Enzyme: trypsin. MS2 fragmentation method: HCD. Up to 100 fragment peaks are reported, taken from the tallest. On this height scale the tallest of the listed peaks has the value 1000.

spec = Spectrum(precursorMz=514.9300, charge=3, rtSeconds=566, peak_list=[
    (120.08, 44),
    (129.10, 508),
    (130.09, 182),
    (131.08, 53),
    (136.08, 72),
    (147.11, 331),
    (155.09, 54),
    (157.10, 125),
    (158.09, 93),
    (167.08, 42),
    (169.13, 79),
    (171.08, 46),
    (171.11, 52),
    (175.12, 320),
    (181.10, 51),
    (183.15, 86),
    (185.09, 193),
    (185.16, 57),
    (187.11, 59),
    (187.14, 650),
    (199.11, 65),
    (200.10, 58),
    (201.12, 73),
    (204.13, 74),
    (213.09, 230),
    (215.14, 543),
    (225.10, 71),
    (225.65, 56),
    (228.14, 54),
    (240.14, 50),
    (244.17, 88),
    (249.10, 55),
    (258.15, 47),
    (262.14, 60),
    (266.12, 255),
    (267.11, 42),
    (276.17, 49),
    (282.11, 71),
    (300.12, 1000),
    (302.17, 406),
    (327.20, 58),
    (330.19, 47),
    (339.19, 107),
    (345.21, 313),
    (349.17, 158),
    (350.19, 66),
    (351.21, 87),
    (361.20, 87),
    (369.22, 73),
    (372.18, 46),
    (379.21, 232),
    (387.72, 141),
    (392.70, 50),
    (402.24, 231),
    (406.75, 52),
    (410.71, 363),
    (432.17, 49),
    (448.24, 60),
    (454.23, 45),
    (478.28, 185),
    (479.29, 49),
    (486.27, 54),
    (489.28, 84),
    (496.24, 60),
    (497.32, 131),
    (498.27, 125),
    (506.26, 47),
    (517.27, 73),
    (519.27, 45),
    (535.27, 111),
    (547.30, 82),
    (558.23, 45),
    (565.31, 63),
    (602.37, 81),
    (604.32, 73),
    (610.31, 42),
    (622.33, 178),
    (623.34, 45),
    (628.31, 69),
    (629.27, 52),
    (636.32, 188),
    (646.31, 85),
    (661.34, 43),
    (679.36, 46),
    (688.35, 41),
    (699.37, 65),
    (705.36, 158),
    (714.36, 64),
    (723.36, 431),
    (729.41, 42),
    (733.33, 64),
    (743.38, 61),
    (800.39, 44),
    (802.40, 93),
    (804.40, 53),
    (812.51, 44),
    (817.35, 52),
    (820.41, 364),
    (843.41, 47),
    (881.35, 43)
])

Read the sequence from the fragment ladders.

Neutral mass 1541.768 Da (precursor m/z 514.9300, 3+).

y ions in order from the C-terminus, measured from water plus a proton (19.018):
y1 147.11: +128.09 = K
y2 262.14: +115.03 = D
y3 349.17: +87.03 = S
y4 448.24: +99.07 = V
y5 535.27: +87.03 = S
y6 636.32: +101.05 = T
y7 723.36: +87.04 = S
y8 820.41: +97.05 = P
Going from the last y ion to the whole peptide (MH+): 722.37 = a gap (residues unknown)

b series, N-terminal end first, starting from the mass of a proton (1.007):
b2 266.12: +265.11 = a gap that fits H + Q (order open)
b3 379.21: +113.09 = L/I
b4 478.28: +99.07 = V
b5 565.31: +87.03 = S
b6 622.33: +57.02 = G

From b 622.33, y 820.41 and the neutral mass: 101.04 = T

Partial sequence: <265.11>LVSGTPSTSVSDK. I and L are not distinguished.

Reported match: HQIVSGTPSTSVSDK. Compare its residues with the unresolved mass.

The gap of 265.11 is HQ, calculated 265.117.
Calculated mass 1541.769 Da; observed 1541.768 Da.

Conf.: near certain
Assignments: 129.10 -> y1-H2O, 723.36 -> y7, 820.41 -> y8, 410.71 -> y8²⁺, 147.11 -> y1, 266.12 -> b2, 379.21 -> b3, 636.32 -> y6, 478.28 -> b4, 130.09 -> y1-NH3, 622.33 -> b6, 705.36 -> b7-H2O, 349.17 -> y3, 535.27 -> y5, 802.40 -> y8-H2O, 361.20 -> b3-H2O, 547.30 -> b5-H2O, 604.32 -> b6-H2O, 565.31 -> b5, 448.24 -> y4, 496.24 -> b10-NH3²⁺, 262.14 -> y2, 249.10 -> b2-NH3, 454.23 -> b9²⁺
Probably co-isolated: HEYQANGPEDLNR, charge 3, m/z 514.90; its peaks: 175.12 -> y1, 267.11 -> b2, 517.27 -> y4, 558.23 -> b4, 629.27 -> b5, 646.31 -> y5, 800.39 -> y7